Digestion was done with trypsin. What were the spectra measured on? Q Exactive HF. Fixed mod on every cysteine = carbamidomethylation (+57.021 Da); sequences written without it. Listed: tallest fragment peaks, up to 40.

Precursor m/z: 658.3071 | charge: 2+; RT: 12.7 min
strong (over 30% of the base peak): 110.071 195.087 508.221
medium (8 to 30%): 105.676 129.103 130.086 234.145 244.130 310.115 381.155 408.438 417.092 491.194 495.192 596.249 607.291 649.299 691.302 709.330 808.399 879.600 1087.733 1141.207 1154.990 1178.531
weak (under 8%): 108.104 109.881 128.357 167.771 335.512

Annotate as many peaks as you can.
- 110.071: immonium H
- 129.103: y(1)-H2O
- 130.086: y(1)-NH3
- 195.087: b(2)
- 234.145: y(2)
- 310.115: b(3)
- 381.155: b(4)
- 491.194: y(4)-NH3
- 495.192: b(5)
- 508.221: y(4)
- 596.249: b(6)
- 607.291: y(5)
- 649.299: precursor-H2O(2+)
- 691.302: b(7)-H2O
- 709.330: b(7)
- 808.399: b(8)
- 1178.531: y(11)

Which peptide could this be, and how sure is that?
HGDANTIVCNSK (confident)